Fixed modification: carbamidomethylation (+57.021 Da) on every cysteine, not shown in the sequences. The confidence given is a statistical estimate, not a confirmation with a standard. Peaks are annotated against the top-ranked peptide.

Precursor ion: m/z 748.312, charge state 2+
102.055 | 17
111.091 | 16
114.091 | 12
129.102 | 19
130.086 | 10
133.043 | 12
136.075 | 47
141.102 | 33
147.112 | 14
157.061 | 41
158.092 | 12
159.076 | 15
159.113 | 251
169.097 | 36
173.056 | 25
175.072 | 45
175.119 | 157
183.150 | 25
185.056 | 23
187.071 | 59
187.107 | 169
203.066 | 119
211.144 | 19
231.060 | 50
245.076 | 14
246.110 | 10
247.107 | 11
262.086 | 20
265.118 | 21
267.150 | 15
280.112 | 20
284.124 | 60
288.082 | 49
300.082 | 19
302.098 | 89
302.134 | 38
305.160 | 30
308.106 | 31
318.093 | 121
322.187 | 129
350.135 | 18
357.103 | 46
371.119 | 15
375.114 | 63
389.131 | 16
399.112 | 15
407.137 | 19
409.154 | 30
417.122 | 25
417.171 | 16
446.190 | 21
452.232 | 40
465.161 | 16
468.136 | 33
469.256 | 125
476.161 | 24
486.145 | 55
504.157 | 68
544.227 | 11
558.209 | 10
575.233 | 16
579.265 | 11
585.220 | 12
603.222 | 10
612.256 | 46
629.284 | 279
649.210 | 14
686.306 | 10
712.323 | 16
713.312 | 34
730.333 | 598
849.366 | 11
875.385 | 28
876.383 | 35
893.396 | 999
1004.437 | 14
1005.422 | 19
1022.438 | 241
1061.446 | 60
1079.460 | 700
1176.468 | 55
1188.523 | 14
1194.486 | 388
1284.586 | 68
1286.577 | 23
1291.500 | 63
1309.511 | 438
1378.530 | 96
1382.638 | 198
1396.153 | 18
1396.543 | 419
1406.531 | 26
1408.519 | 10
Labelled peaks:
175.119 → y1 +R
322.187 → y2 +F
469.256 → y3 +F
629.284 → y4 +C
730.333 → y5 +T
893.396 → y6 +Y
1022.438 → y7 +E
1079.460 → y8 +G
1194.486 → y9 +D
1309.511 → y10 +D
1396.543 → y11 +S
187.107 → b2 +VS
302.134 → b3 +D
603.222 → b6 +DGE
158.092 → y1-NH3
305.160 → y2-NH3
452.232 → y3-NH3
612.256 → y4-NH3
712.323 → y5-H2O
713.312 → y5-NH3
875.385 → y6-H2O
1004.437 → y7-H2O
1061.446 → y8-H2O
1176.468 → y9-H2O
1291.500 → y10-H2O
1378.530 → y11-H2O
169.097 → b2-H2O
284.124 → b3-H2O
585.220 → b6-H2O
159.113 → a2
575.233 → a6
159.076 → internal GE-CO
173.056 → internal DG
175.072 → internal SD-CO
185.056 → internal SD-H2O
187.071 → internal GE
203.066 → internal SD
231.060 → internal DD
247.107 → internal YT-H2O
262.086 → internal TC
265.118 → internal YT
280.112 → internal CF-CO
288.082 → internal DDG
300.082 → internal SDD-H2O
302.098 → internal DGE
308.106 → internal CF
318.093 → internal SDD
350.135 → internal GEY
375.114 → internal SDDG
409.154 → internal TCF
417.122 → internal DDGE
465.161 → internal DGEY
102.055 → immonium E
133.043 → immonium C(cam)
136.075 → immonium Y
Assignment: VSDDGEYTCFFR, 0.99
PTMs: only the fixed ones | Calculated mass: 1494.6085 Da | Share of listed intensity explained: 86% | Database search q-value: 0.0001 | Neutral mass: 1494.609 Da | Residues the ladder does not order: none

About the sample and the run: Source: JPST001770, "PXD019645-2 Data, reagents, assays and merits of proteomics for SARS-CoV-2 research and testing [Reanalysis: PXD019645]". The study provides deep-scale proteomes of cell lines used in SARS-CoV-2 research (Calu-3, Caco-2, ACE2-transfected A549 and Vero E6) and follows proteome changes in Vero E6 cells on viral infection. It also builds spectral libraries for DIA and PRM assays of SARS-CoV-2 proteins. Digestion: trypsin. The instrument in this experiment was Orbitrap Fusion Lumos.